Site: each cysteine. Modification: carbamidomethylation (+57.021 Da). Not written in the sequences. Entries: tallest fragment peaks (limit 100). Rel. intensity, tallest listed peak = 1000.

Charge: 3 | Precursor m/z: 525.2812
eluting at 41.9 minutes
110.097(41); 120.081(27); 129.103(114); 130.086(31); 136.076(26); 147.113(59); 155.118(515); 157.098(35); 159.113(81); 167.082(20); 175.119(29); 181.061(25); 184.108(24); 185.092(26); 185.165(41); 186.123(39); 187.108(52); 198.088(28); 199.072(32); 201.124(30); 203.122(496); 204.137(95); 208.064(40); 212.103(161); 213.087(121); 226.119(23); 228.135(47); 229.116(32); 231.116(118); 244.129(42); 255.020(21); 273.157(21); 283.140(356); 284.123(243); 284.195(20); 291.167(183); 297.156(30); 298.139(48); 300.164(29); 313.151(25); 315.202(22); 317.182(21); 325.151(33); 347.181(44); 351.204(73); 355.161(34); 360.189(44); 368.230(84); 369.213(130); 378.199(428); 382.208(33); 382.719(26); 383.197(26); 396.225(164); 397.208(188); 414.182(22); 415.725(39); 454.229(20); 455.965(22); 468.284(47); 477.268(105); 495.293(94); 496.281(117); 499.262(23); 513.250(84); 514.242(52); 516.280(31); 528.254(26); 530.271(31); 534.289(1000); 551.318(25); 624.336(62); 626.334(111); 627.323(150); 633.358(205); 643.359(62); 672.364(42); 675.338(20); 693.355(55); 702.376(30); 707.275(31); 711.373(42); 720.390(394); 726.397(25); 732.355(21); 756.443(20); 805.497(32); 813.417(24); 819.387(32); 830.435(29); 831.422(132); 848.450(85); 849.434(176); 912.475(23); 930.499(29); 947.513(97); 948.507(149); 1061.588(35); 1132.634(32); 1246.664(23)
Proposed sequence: VMPNAIVQ(+0.98)SVGVSSGK, 0.60; alternatively VMPN(+0.98)AIVQSVGVSSGK, 0.35
Too few site-determining ions to place the modification firmly.
Protein: Apoptosis-inducing factor 1, mitochondrial (AIFM1, O95831); Location: 363-378; Measured neutral mass: 1572.822 Da
Identified fragments, taking the likeliest candidate:
ion	m/z
y1	147.113
y2	204.137
y3	291.167
y4	378.199
y5	477.268
y6	534.289
y7	633.358
y7++	317.182
y8	720.390
y9	849.434
y10	948.507
y11	1061.588
y13	1246.664
y14++	672.364
b2	231.116
b5	513.250
b6	626.334
y1-H2O	129.103
y1-NH3	130.086
y2-H2O	186.123
y2-NH3	187.108
y3-H2O	273.157
y4-H2O	360.189
y6-H2O	516.280
y8-H2O	702.376
y9-H2O	831.422
y10-H2O	930.499
a2	203.122
int. VG	157.098
int. PN-CO	184.108
int. PN	212.103
int. SVG-H2O	226.119
int. SVG	244.129
int. PNA	283.140
int. PNAI	396.225
int. MPNA	414.182
int. PNAIV	495.293
int. PNAIVQ(+0.98)	624.336

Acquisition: This one is from Homo sapiens. The protease used was trypsin. Precursors were fragmented using HCD.